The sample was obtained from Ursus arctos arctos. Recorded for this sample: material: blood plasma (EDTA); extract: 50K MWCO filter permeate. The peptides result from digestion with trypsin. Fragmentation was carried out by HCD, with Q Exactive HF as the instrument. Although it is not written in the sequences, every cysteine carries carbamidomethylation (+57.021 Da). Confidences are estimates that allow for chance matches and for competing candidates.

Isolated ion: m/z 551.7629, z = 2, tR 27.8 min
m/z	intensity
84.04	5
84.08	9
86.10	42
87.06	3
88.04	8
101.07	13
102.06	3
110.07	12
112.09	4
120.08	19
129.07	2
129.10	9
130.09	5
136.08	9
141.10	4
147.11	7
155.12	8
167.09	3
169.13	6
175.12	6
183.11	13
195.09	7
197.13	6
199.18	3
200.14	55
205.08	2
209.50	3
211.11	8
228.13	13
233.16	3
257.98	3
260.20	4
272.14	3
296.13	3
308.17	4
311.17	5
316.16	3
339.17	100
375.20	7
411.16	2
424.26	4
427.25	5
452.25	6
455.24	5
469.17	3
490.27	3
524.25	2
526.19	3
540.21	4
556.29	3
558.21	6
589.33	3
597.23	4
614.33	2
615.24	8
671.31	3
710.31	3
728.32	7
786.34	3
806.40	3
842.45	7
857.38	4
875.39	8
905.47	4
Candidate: NLFLGHTDDA [very strong]
Modified residues: none
Precursor error: +2.0 ppm
Matched intensity: 43%
Precursor neutral mass: 1101.511 Da
Termini: one end was not made by the enzyme
Residues whose order the peaks leave open: N1-L2, H6-D8, D9-A10
Annotation: a2 at 200.14, imm(L/I) at 86.10, imm(F) at 120.08, b2 at 228.13, imm(H) at 110.07, y8 at 875.39, y6 at 615.24, imm(D) at 88.04, b2-NH3 at 211.11, b3 at 375.20, y7 at 728.32, y5 at 558.21, int FLGH at 455.24, y6-H2O at 597.23, y8-H2O at 857.38, y5-H2O at 540.21, int LGH at 308.17, a1 at 87.06, y7-H2O at 710.31, int GHT at 296.13, y2 at 205.08, int GHTD at 411.16